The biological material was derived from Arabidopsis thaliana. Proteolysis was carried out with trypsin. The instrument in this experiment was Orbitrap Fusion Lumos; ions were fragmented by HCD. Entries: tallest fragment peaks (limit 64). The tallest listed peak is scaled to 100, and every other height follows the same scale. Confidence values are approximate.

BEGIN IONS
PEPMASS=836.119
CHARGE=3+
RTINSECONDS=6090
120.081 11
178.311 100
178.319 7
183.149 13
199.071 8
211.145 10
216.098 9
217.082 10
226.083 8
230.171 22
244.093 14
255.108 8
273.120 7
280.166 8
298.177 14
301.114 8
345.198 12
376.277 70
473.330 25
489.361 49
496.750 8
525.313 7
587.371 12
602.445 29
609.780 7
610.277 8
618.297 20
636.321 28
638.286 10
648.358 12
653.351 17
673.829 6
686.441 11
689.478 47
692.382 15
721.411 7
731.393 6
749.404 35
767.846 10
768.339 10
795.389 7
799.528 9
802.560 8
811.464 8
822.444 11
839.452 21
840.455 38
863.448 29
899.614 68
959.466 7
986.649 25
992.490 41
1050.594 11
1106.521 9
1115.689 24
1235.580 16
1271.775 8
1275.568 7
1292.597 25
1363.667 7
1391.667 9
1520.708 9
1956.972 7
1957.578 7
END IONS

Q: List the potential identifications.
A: (tmt)-DFGSLNENEGVESPLSLLK(tmt)
Assignment confidence: near certain, 99%

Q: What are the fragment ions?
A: imm(F) 120.08, internal-PL-28 183.15, internal-ES-18 199.07, internal-PL 211.15, internal-NE-28 216.10, internal-ES 217.08, internal-NE-18 226.08, tag ion 230.17, internal-NE 244.09, internal-SPL-18 280.17, internal-SPL 298.18, internal-NEG 301.11, b1 345.20, y1 376.28, y2 489.36, y3 602.45, b4 636.32, y4 689.48, a5 721.41, b5-18 731.39, b5 749.40, y5 802.56, b6 863.45, y6 899.61, y7 986.65, b7 992.49, y8 1115.69, b9 1235.58, y10 1271.78, b10-17 1275.57, b10 1292.60, a11 1363.67, b11 1391.67, b12 1520.71